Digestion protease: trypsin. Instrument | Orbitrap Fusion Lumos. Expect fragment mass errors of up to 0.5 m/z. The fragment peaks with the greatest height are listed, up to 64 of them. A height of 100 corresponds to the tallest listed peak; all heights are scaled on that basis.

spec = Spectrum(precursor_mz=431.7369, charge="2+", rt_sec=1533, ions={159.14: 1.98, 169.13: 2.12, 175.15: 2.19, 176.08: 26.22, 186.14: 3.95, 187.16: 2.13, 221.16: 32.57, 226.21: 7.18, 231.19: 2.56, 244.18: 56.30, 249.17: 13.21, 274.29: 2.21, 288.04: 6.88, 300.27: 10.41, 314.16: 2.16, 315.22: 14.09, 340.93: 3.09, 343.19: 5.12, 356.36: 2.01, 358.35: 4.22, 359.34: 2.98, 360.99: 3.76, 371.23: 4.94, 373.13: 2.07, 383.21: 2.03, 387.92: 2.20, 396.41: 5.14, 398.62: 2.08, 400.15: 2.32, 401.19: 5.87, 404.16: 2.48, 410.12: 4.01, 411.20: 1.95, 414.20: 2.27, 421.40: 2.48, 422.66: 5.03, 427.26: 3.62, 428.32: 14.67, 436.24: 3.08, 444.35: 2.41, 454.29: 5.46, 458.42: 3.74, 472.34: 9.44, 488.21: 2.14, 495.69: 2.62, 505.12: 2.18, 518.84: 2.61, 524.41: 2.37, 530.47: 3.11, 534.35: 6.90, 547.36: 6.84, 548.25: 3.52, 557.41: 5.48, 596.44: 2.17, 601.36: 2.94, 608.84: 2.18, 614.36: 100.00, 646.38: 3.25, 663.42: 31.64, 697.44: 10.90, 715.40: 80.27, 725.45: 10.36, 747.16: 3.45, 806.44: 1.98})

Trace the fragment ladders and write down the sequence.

Precursor m/z 431.7369 at 2+ works out to 861.459 Da neutral mass.

y-ion ladder, read starting at the C-terminus, from H2O plus a proton (19.018):
y2 244.18: +225.16 = a gap that may be K/Q + P (this step gives no order)
y3 315.22: +71.04 = A
y4 428.32: +113.10 = L/I
y5 557.41: +129.09 = E
y6 614.36: +56.95 = G
y7 715.40: +101.04 = T
Remainder from the last y ion to MH+: 147.07 = F

Putting the steps together: FTGELA[gap 225.16]. This is not a full sequence. I and L are not distinguished.

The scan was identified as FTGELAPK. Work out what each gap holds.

225.16 Da is PK, whose residues add up to 225.148.
Calculated mass 861.460 Da; observed 861.459 Da.

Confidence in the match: 99%
Ion assignments: y(2) = 244.18, y(3) = 315.22, y(4) = 428.32, y(5) = 557.41, y(6) = 614.36, y(7) = 715.40, b(2) = 249.17, y(2)-H2O = 226.21, y(6)-H2O = 596.44, y(7)-H2O = 697.44, b(2)-H2O = 231.19, b(6)-H2O = 601.36, a(2) = 221.16